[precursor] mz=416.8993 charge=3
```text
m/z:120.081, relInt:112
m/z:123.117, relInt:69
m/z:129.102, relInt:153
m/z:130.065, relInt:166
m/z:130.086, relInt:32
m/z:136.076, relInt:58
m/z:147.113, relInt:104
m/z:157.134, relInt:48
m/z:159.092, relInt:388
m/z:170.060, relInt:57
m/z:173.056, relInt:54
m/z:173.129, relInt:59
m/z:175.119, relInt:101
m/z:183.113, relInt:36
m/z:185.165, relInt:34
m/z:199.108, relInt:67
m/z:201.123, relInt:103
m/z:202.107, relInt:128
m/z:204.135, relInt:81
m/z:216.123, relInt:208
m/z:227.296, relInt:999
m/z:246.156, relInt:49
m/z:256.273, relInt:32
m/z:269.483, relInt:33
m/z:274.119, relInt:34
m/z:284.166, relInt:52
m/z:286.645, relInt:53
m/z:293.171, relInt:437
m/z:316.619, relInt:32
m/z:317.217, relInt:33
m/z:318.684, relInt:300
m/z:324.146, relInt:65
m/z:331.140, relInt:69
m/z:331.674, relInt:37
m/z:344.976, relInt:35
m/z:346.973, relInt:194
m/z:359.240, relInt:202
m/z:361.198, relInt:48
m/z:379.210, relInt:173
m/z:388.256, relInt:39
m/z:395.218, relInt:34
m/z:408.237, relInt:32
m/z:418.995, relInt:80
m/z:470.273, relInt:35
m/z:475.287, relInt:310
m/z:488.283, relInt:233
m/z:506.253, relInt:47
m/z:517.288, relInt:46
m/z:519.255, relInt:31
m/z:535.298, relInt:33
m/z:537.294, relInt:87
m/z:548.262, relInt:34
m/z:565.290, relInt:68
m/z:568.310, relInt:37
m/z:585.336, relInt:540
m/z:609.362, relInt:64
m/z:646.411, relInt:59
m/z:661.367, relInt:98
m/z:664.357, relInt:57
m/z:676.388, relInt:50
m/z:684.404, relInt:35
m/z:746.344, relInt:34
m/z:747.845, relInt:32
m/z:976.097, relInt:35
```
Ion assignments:
175.12: y1+
246.16: y2+
359.24: y3+
488.28: y4+
585.34: y5+
293.17: y5++
684.40: y6+
568.31: y9++
379.21: b3+
565.29: b4+
664.36: b5+
470.27: y4-H2O+
284.17: y5-H2O++
361.20: b3-H2O+
548.26: b4-NH3+
537.29: a4+
159.09: Imm-W
Best match: LQHWVPELAR
Conf.: high
Elemental formula: C58H89N17O14 | Precursor mass error: -1.1 ppm | Backbone bonds with an ion: 8 of 9 | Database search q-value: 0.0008 | Protein match: Lactadherin (MFGE8, Q08431) | Residues: 98-107 | Species: Homo sapiens | Neutral mass: 1247.676 Da | Stretches of unproven order: Q2-H3

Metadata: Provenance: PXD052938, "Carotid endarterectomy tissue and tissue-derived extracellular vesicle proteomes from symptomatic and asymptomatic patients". Material from Homo sapiens was analysed. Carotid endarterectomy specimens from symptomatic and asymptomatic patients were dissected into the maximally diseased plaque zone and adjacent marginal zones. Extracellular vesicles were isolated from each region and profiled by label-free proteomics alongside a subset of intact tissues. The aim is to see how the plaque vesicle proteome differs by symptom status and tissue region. Digested with trypsin. Note that the data were acquired on Orbitrap Exploris 480 with HCD fragmentation.